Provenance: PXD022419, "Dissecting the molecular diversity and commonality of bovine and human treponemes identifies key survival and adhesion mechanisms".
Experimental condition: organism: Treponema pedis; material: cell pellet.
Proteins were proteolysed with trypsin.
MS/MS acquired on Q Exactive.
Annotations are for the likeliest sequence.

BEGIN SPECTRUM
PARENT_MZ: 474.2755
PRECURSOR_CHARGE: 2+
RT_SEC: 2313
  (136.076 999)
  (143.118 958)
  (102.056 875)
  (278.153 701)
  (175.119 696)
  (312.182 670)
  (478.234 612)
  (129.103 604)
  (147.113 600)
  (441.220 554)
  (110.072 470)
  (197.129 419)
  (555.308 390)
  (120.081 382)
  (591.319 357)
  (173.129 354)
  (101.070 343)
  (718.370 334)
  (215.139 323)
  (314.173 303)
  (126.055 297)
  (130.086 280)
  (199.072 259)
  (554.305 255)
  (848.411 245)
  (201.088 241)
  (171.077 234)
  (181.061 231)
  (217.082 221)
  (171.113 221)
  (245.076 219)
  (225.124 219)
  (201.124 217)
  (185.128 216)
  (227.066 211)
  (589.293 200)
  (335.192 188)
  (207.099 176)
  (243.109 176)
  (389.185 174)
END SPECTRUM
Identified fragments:
102.056: imm(E)
129.103: y1-H2O
130.086: y1-NH3
143.118: a2
147.113: y1
171.113: b2
335.192: y3
Interpretation: GIELSLTSK [90%]
Theoretical neutral mass: 946.5335 Da; Error: +3.1 ppm; Share of listed intensity explained: 24%; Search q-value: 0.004; Source protein: Citrate lyase acyl carrier protein (TPE_1045, S6A3G5); Protein positions: 27-35; Order taken from the database: G1-I2, E3-L6, T7-S8